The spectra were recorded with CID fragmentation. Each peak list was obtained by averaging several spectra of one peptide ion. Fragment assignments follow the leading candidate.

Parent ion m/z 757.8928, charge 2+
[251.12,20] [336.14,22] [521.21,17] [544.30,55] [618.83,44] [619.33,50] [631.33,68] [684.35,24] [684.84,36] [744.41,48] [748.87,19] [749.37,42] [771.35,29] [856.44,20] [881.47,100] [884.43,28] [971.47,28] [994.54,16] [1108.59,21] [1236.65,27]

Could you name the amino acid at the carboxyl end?
Lysine, i.e. K.

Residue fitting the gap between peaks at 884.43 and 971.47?
The spacing comes out at 87.04. That corresponds to serine (S), residue mass 87.03.

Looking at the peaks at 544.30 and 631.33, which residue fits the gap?
The gap equals 87.03 and corresponds to serine (S), which has a residue mass of 87.03.

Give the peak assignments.
544.30: y_5
631.33: y_6
744.41: y_7
881.47: y_8
994.54: y_9
1108.59: y_10
1236.65: y_12
618.83: y_12^2
684.35: y_13^2
336.14: b_3
521.21: b_5
771.35: b_7
884.43: b_8
971.47: b_9
684.84: b_13^2
251.12: a_2
856.44: a_8
748.87: p-H2O^2
749.37: p-NH3^2
619.33: y_12^2 13C

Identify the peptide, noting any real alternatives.
FMGANIHLSPTQAK - 99%

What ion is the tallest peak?
The signal at m/z 881.47 corresponds to y_8, namely the last 8 residues (HLSPTQAK), charge 1+.